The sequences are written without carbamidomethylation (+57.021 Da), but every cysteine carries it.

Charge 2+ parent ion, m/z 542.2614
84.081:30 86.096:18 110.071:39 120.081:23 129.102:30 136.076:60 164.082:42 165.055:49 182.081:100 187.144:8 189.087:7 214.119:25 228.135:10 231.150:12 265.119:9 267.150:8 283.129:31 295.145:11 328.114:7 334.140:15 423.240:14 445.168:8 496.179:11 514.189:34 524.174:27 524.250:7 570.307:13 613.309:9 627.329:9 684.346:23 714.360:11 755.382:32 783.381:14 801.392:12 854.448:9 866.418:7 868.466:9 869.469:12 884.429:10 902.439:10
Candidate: KFFFGSSTY [0.99]
Formula: C54H70N10O14
Theoretical neutral mass: 1082.5073 Da
Matched intensity: 43%
Cleavages seen: 6 of 8
Source protein: Uncharacterized protein (CTI18_03575, A0A2G8IAC2)
Protein positions: 450-458
Termini: one end was not made by the enzyme
Order not shown by the fragments: K1-F3
Fragment annotation: 182.081 [y1], 283.129 [y2], 423.240 [b3], 570.307 [b4], 627.329 [b5], 714.360 [b6], 801.392 [b7], 902.439 [b8], 265.119 [y2-18], 783.381 [b7-18], 884.429 [b8-18], 84.081 [Imm-K-17], 120.081 [Imm-F], 136.076 [Imm-Y]

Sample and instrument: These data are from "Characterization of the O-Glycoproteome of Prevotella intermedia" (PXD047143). Sampled organism(s): Prevotella intermedia ATCC 25611 = DSM 20706. Recorded for this sample: strain: ATCC 25611. Protease: trypsin. Instrument used: Orbitrap Fusion Lumos.